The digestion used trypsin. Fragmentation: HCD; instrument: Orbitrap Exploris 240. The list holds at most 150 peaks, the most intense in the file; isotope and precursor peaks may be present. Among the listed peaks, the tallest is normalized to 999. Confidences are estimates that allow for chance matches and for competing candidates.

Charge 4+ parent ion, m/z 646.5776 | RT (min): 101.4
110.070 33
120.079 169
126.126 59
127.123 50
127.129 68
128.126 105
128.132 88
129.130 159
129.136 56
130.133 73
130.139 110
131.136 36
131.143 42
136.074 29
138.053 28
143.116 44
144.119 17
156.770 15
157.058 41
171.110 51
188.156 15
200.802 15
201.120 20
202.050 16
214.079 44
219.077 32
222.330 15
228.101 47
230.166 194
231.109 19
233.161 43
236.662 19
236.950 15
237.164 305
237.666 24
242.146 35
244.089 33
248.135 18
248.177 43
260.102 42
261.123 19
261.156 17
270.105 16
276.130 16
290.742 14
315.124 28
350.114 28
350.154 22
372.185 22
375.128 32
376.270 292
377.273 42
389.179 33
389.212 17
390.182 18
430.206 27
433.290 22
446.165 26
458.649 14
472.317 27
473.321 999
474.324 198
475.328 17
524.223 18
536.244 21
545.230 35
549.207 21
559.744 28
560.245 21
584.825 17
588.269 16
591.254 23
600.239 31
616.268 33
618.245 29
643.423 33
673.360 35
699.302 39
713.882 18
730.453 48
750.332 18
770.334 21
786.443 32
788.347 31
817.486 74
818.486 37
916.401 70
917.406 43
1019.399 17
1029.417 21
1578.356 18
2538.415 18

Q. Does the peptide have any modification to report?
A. Yes, the peptide has oxidation on M12 and a TMT 6/10/11-plex tag on K22.

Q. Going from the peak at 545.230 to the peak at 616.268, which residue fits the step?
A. The match is alanine (A): gap 71.038, residue mass 71.037.

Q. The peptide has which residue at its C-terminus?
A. Lysine [K].

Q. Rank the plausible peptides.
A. VAMQDATAQMAM[+15.9949]LQFISSGLPK[+229.1629] (98%)

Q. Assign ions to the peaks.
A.
  120.08 immonium F
  126.13 reporter
  127.12 reporter
  127.13 reporter
  128.13 reporter
  128.13 reporter
  129.13 reporter
  129.14 reporter
  130.13 reporter
  130.14 reporter
  131.14 reporter
  131.14 reporter
  143.12 a2
  171.11 b2
  201.12 int. IS
  219.08 int. AM[+15.9949]
  230.17 tag ion
  233.16 int. FI-CO
  237.16 y2 2+
  237.67 y2 2+ iso1
  242.15 int. LQ
  244.09 int. QD
  248.14 int. QF-CO
  260.10 int. MQ
  261.12 int. M[+15.9949]L
  261.16 int. FI
  276.13 int. QF
  315.12 int. QDA
  350.11 int. MAM[+15.9949]
  372.19 int. ATAQ
  375.13 int. MQD
  376.27 y1
  377.27 y1 iso1
  389.18 int. M[+15.9949]LQ
  389.21 int. LQF
  390.18 int. M[+15.9949]LQ iso1
  430.21 b4
  446.17 int. AMQD
  473.32 y2
  474.32 y2 iso1
  475.33 y2 iso2
  536.24 int. M[+15.9949]LQF
  545.23 b5
  588.27 a6
  616.27 b6
  643.42 y4
  699.30 b7-H2O
  730.45 y5
  770.33 b8-H2O
  788.35 b8
  817.49 y6
  818.49 y6 iso1
  916.40 b9
  917.41 b9 iso1

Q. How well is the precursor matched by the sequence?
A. Calculation gives m/z 646.5850, hence an error of -11.5 ppm.

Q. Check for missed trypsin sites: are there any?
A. None.

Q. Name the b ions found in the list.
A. b2, b4, b5, b6, b8 and b9.